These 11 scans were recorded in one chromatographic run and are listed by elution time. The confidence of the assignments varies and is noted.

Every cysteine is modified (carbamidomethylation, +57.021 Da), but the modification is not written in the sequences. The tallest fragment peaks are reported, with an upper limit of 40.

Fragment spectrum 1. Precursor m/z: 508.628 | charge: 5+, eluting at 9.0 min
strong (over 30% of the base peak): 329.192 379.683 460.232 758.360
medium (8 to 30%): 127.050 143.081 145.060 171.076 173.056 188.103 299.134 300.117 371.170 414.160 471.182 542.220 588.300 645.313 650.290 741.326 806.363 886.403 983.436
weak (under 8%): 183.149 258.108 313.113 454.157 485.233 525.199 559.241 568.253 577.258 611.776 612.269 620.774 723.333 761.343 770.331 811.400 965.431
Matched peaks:
m/z 758.360: y_7
m/z 379.683: y_7 2+
m/z 460.232: y_4
m/z 329.192: y_3
m/z 171.076: int GP[Oxidation]
m/z 645.313: y_6
m/z 371.170: y_7-NH3 2+
m/z 299.134: int P[Oxidation]GQ
m/z 471.182: int P[Oxidation]GENG
m/z 300.117: int GEP[Oxidation]
m/z 173.056: b_2
m/z 650.290: y_13 2+
m/z 542.220: int P[Oxidation]GENGA
m/z 145.060: a_2
m/z 143.081: int GP[Oxidation]-CO
m/z 983.436: b_11
m/z 414.160: int P[Oxidation]GEN
m/z 741.326: y_7-NH3
m/z 568.253: b_13-H2O 2+
m/z 620.774: b_14 2+
m/z 965.431: b_11-H2O
m/z 577.258: b_13 2+
m/z 770.331: b_17 2+
m/z 258.108: int P[Oxidation]GS
m/z 313.113: b_4-H2O
Top candidate: GDTGP[Oxidation]AGPKGEP[Oxidation]GSP[Oxidation]GENGAP[Oxidation]GQMGPR, very low, 20%; or GDTGPAGP[Oxidation]KGEP[Oxidation]GSP[Oxidation]GENGAP[Oxidation]GQMGPR, very low, 15%

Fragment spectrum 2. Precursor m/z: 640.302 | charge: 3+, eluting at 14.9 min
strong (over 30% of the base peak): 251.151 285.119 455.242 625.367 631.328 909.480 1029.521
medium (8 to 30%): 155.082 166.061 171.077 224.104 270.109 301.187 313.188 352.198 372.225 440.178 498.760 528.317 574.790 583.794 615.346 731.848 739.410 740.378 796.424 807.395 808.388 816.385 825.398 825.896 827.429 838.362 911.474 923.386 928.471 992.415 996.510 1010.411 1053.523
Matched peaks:
m/z 625.367: y_7
m/z 455.242: y_10 2+
m/z 909.480: y_10
m/z 285.119: int P[Oxidation]GN
m/z 796.424: y_9
m/z 313.188: y_7 2+
m/z 171.077: int P[Oxidation]G
m/z 270.109: b_3
m/z 372.225: y_4
m/z 816.385: y_19-H2O 2+
m/z 825.896: y_19 2+ isotope
m/z 301.187: y_3
m/z 739.410: y_8
m/z 992.415: b_12-H2O
m/z 996.510: y_11
m/z 825.398: y_19 2+
m/z 440.178: b_5
m/z 731.848: y_17-NH3 2+
m/z 1053.523: y_12
m/z 498.760: y_11 2+
m/z 1010.411: b_12
m/z 155.082: int GP
m/z 528.317: y_6
m/z 923.386: b_11
Top candidate: DGPP[Oxidation]GPAGNSGSP[Oxidation]GNPGVAGPK, moderate, 70%

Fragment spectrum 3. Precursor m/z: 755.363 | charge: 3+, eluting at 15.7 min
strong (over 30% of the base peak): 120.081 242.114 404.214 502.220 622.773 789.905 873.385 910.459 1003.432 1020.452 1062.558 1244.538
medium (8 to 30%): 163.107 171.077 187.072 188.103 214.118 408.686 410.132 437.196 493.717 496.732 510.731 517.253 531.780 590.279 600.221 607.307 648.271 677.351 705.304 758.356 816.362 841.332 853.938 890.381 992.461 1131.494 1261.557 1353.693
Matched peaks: none made
Top candidate: unassigned

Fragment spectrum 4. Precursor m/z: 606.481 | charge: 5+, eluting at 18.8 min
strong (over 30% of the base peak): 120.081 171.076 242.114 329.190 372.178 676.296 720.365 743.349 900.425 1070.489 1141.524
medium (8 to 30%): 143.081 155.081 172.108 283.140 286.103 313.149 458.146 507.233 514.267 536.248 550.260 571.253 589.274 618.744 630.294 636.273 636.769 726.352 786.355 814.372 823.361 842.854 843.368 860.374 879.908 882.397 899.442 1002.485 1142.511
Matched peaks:
m/z 720.365: b_8
m/z 329.190: y_3
m/z 676.296: y_21 3+
m/z 589.274: b_7-H2O
m/z 283.140: int GPQ
m/z 550.260: b_6
m/z 842.854: y_17 2+
m/z 155.081: b_2
m/z 1002.485: b_11
m/z 514.267: y_5
m/z 814.372: y_16 2+
Top candidate: GPP[Oxidation]GPQGLPGQP[Oxidation]GTAGEP[Oxidation]GRDGNP[Oxidation]GSDGQPGR, very low, 20%; or GPP[Oxidation]GPQGLP[Oxidation]GQPGTAGEP[Oxidation]GRDGNP[Oxidation]GSDGQPGR, very low, 10%

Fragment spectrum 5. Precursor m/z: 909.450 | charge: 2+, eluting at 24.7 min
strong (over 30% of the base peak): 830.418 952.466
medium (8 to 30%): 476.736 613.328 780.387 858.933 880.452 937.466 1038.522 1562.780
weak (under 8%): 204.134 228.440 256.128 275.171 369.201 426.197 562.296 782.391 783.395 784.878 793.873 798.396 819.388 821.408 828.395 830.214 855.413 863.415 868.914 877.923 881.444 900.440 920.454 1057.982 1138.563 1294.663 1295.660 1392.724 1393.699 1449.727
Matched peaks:
m/z 830.418: y_19 2+
m/z 1562.780: y_18
m/z 937.466: y_11
m/z 880.452: y_10
m/z 1038.522: y_12
m/z 780.387: b_9
m/z 858.933: y_20 2+
m/z 613.328: y_7
m/z 881.444: b_10
m/z 1392.724: y_16
m/z 900.440: precursor-H2O 2+
m/z 783.395: y_9
m/z 204.134: y_2
m/z 275.171: y_3
m/z 1449.727: y_17
m/z 256.128: b_3
m/z 1295.660: y_15
m/z 863.415: b_10-H2O
m/z 821.408: y_19-H2O 2+
m/z 426.197: b_5
m/z 920.454: b_11-H2O
Top candidate: TGPP[Oxidation]GPSGITGPP[Oxidation]GPP[Oxidation]GAAGK, very low, 35%

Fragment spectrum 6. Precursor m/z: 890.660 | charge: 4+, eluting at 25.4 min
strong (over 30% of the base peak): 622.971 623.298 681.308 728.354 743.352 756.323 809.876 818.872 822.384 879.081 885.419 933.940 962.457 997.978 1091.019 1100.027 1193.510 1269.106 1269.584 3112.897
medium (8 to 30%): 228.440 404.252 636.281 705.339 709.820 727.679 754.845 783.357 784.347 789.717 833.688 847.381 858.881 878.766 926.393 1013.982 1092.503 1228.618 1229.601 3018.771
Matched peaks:
m/z 962.457: y_21 2+
m/z 933.940: y_20 2+
m/z 756.323: b_8
m/z 1091.019: y_24-H2O 2+
m/z 622.971: y_20 3+
m/z 997.978: y_22 2+
m/z 885.419: y_19 2+
m/z 681.308: b_15 2+
m/z 818.872: b_18 2+
m/z 1100.027: y_24 2+
m/z 809.876: b_18-H2O 2+
m/z 1269.106: y_28 2+
m/z 1193.510: b_13
m/z 847.381: b_19 2+
m/z 709.820: b_16 2+
m/z 789.717: y_26 3+
m/z 783.357: b_17 2+
m/z 404.252: y_4
m/z 926.393: b_10
m/z 1228.618: y_13
m/z 878.766: y_29 3+
Top candidate: GAP[Oxidation]GDRGEP[Oxidation]GPP[Oxidation]GPAGFAGPP[Oxidation]GADGQPGAKGEP[Oxidation]GDTGVK, very low, 15%; or GAP[Oxidation]GDRGEP[Oxidation]GPP[Oxidation]GPAGFAGPP[Oxidation]GADGQP[Oxidation]GAKGEPGDTGVK, very low, 15%

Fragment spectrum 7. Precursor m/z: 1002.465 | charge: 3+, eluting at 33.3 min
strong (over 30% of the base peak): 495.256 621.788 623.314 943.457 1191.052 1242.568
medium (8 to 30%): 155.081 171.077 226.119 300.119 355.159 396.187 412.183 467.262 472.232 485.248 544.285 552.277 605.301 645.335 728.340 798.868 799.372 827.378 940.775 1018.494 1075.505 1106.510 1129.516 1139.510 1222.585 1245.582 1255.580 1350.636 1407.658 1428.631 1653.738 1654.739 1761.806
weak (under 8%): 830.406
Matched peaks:
m/z 1242.568: b_12
m/z 1350.636: y_11
m/z 1761.806: y_15
m/z 1222.585: y_10
m/z 1407.658: y_12
m/z 1654.739: b_16 isotope
m/z 1653.738: b_16
Top candidate: LAPTEASCQGVQCPPGQRCQMESGKAR as its M+2 isotope, very low, 30%

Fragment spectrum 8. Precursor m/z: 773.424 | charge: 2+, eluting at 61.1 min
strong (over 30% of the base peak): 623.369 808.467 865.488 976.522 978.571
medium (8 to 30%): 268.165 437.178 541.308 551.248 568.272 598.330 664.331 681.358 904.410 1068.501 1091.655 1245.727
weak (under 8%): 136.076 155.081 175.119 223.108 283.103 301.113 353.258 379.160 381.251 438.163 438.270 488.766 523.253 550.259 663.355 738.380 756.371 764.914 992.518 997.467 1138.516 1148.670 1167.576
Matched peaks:
m/z 865.488: y_9
m/z 978.571: y_10
m/z 623.369: y_13 2+
m/z 808.467: y_8
m/z 598.330: y_6
m/z 551.248: b_6-NH3
m/z 1245.727: y_13
m/z 437.178: b_5-H2O
m/z 664.331: b_7-NH3
m/z 541.308: y_5
m/z 268.165: int PGL
m/z 568.272: b_6
m/z 681.358: b_7
m/z 1091.655: y_11
m/z 764.914: precursor-NH3 2+
m/z 1148.670: y_12
m/z 438.163: b_5-NH3
m/z 301.113: b_3
m/z 155.081: int PG
m/z 738.380: b_8
m/z 550.259: b_6-H2O
m/z 283.103: b_3-H2O
m/z 175.119: y_1
m/z 381.251: int PGLL
m/z 438.270: int PGLLG
Top candidate: EGNPGLLGPIGPP[Oxidation]GVR, moderate, 70%

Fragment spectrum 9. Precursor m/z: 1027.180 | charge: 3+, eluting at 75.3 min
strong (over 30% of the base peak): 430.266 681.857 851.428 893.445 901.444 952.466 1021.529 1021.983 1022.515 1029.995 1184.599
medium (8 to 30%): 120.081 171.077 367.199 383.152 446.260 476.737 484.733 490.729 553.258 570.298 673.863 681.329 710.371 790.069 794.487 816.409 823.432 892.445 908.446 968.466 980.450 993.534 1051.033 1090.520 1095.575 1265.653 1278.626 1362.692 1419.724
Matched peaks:
m/z 1021.529: b_11
m/z 430.266: y_4
m/z 1029.995: y_22 2+
m/z 901.444: y_19 2+
m/z 851.428: b_9
m/z 681.857: y_14 2+
m/z 1278.626: b_14
m/z 553.258: int P[Oxidation]GPVGE
m/z 908.446: b_10
m/z 1265.653: y_13
m/z 794.487: y_8
m/z 993.534: a_11
m/z 171.077: int P[Oxidation]G
m/z 367.199: int P[Oxidation]GPV
m/z 1419.724: y_15
m/z 1362.692: y_14
m/z 823.432: a_9
m/z 892.445: y_19-H2O 2+
m/z 710.371: y_15 2+
m/z 816.409: y_17 2+
m/z 1095.575: y_11
Top candidate: GIP[Oxidation]GPVGEQGLP[Oxidation]GSP[Oxidation]GPDGPP[Oxidation]GPM[Oxidation]GPPGLP[Oxidation]GLK, very low, 20%; or GIP[Oxidation]GPVGEQGLP[Oxidation]GSP[Oxidation]GPDGPP[Oxidation]GPMGPP[Oxidation]GLP[Oxidation]GLK, very low, 10%; or GIP[Oxidation]GPVGEQGLP[Oxidation]GSP[Oxidation]GPDGPP[Oxidation]GP[Oxidation]MGPPGLP[Oxidation]GLK, very low, 10%

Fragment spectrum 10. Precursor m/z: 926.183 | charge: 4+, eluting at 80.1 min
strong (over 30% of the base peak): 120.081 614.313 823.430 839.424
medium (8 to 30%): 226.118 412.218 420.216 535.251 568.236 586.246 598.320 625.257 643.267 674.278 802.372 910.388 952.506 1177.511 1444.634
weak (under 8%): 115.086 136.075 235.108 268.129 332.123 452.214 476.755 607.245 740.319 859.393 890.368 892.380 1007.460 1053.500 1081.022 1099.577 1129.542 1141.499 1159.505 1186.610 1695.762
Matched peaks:
m/z 614.313: y_5
m/z 839.424: y_7
m/z 120.081: immonium F
m/z 1177.511: b_14
m/z 226.118: int PQ
m/z 625.257: b_8-H2O
m/z 420.216: y_7 2+
m/z 1444.634: b_17
m/z 643.267: b_8
m/z 910.388: b_11
m/z 586.246: b_7
m/z 952.506: y_8
m/z 535.251: int PP[Oxidation]GPP[Oxidation]G
m/z 568.236: b_7-H2O
m/z 1159.505: b_14-H2O
m/z 136.075: immonium Y
m/z 1186.610: y_10
m/z 268.129: int GPP[Oxidation]
m/z 1099.577: y_9
m/z 892.380: b_11-H2O
m/z 740.319: b_9
m/z 1129.542: y_21 2+
m/z 1081.022: y_20 2+
m/z 476.755: y_8 2+
m/z 1695.762: b_20
m/z 235.108: int FS
Top candidate: TGDSGPAGPP[Oxidation]GPP[Oxidation]GPP[Oxidation]GPPGPPSGGYDFSFLPQPP[Oxidation]QEK, very low, 15%; or TGDSGPAGPP[Oxidation]GPP[Oxidation]GPP[Oxidation]GPPGPPSGGYDFSFLPQP[Oxidation]PQEK, very low, 15%; or TGDSGPAGPP[Oxidation]GPP[Oxidation]GPP[Oxidation]GPPGPPSGGYDFSFLP[Oxidation]QPPQEK, very low, 5%

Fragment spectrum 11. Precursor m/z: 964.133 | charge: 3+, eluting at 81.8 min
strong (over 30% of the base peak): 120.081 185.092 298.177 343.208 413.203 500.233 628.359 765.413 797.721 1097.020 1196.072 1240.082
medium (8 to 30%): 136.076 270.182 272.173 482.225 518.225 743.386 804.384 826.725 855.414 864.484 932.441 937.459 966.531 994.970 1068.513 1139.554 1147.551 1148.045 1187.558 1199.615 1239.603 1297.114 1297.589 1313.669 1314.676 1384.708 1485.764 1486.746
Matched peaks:
m/z 1196.072: y_22 2+
m/z 185.092: b_2
m/z 413.203: b_4
m/z 500.233: b_5
m/z 765.413: y_6
m/z 120.081: immonium F
m/z 343.208: y_3
m/z 1097.020: y_20 2+
m/z 628.359: y_5
m/z 298.177: b_3
m/z 1239.603: y_23 2+
m/z 1148.045: y_21 2+ isotope
m/z 937.459: y_17 2+
m/z 1297.114: y_24 2+
m/z 1485.764: y_13
m/z 994.970: y_18 2+
m/z 482.225: b_5-H2O
m/z 1187.558: y_22-NH3 2+
m/z 743.386: y_13 2+
m/z 1068.513: y_19 2+
m/z 272.173: y_2
m/z 1147.551: y_21 2+
m/z 1314.676: y_11 isotope
m/z 1313.669: y_11
m/z 1384.708: y_12
m/z 518.225: int PTGFD
m/z 270.182: a_3
m/z 1199.615: y_10
m/z 864.484: y_7
Top candidate: [Delta:H(2)C(2)]-TGLDSPTGFDSSDVTANSFTVHWVAPR, high, 90%
Mods: an acetaldehyde adduct on the N-terminus
Order not fixed by the main ion series: T1-G2, S11-V14, S18-T20, W23-V24, P26-R27

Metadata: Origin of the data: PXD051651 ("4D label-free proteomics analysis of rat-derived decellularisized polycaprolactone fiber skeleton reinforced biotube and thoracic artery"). Sample: Rattus norvegicus. The sample: material: decellularized polycaprolactone fiber reinforced biotube. Proteolysis was carried out with trypsin. The fragmentation method was HCD, and the measurements were made on Orbitrap Fusion.